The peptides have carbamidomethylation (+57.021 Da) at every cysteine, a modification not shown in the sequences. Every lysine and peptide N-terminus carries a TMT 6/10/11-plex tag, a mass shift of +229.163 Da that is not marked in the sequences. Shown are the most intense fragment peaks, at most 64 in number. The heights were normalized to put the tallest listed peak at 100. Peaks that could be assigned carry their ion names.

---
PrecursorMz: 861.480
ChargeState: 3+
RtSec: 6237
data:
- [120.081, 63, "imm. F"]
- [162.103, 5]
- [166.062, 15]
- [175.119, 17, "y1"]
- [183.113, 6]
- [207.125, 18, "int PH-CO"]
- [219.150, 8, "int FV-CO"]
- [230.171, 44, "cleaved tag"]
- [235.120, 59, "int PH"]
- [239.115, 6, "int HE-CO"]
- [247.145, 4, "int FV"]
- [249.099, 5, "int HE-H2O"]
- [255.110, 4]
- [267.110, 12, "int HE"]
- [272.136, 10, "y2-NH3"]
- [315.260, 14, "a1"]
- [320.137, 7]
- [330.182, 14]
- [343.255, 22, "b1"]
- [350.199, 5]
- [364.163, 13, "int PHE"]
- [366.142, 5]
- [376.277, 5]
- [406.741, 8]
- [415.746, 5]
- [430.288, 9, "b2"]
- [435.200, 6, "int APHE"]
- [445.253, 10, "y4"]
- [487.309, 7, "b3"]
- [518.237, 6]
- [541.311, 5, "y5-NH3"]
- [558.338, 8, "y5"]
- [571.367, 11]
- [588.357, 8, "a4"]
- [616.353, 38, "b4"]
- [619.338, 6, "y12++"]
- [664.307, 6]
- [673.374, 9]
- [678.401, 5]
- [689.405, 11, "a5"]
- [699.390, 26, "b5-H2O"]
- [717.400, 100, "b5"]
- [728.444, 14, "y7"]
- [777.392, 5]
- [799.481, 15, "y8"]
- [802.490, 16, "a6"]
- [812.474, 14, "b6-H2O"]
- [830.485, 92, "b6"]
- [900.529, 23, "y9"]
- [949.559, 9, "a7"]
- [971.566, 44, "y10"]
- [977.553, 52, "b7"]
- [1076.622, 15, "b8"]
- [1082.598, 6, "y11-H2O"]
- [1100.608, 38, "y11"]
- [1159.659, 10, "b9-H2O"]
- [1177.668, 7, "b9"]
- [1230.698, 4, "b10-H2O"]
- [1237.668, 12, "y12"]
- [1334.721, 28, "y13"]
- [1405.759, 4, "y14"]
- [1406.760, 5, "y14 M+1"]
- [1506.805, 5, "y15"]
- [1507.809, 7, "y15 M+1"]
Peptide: ISGETIFVTAPHEATAGIIGVNR
Match probability: 99%
Modified residues: only the fixed ones; Elemental formula: C112[13C]4H189N30[15N]O35; Calculated monoisotopic mass: 2581.4067 Da; Matched intensity: 89%; Bond coverage: 19 of 22; Measured neutral mass: 2581.418 Da

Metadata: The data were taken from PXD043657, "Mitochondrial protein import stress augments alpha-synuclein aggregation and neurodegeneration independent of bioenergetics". Source species: Mus musculus. Sample conditions: material: spinal cord, Triton X-100 insoluble fraction; extract: 0.5% Triton X-100 insoluble fraction. Protein digestion was performed with trypsin. Acquisition instrument: Orbitrap Fusion Lumos.